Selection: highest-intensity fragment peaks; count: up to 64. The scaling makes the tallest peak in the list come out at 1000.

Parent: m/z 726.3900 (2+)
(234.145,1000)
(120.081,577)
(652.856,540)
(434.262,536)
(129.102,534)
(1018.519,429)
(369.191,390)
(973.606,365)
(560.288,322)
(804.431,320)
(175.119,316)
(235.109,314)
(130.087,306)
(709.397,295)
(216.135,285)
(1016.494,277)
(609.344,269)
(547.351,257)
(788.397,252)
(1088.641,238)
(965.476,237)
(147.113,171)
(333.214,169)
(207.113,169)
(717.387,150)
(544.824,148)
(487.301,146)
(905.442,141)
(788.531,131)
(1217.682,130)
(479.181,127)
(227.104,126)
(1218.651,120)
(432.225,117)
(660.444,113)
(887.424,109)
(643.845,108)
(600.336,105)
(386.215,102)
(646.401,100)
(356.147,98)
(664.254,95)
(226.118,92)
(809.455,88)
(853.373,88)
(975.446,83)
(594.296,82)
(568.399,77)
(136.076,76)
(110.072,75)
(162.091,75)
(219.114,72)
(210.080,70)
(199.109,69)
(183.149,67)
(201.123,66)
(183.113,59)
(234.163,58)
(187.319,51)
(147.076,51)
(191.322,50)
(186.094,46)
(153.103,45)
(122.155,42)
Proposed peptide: FSEDGQKLITVSK (very high)
Modified residues: none; Chemical formula: C64H106N16O22; Calculated monoisotopic mass: 1450.7668 Da; Bonds covered: 10 of 12; Taxon: Homo sapiens; Measured neutral mass: 1450.765 Da
Fragment annotation:
147.113  y1
234.145  y2
333.214  y3
434.262  y4
547.351  y5
788.531  y7
973.606  y9
487.301  y9^2+
1088.641  y10
544.824  y10^2+
1217.682  y11
609.344  y11^2+
652.856  y12^2+
235.109  b2
479.181  b4
664.254  b6
905.442  b8
1018.519  b9
560.288  b10^2+
1218.651  b11
129.102  y1-18
130.087  y1-17
216.135  y2-18
600.336  y11-18^2+
643.845  y12-18^2+
887.424  b8-18
207.113  a2
717.387  precursor-18^2+
183.113  TV-18 internal
201.123  TV internal
120.081  Imm-F

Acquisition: The sample analysed here came from Homo sapiens. The spectra were recorded with HCD fragmentation.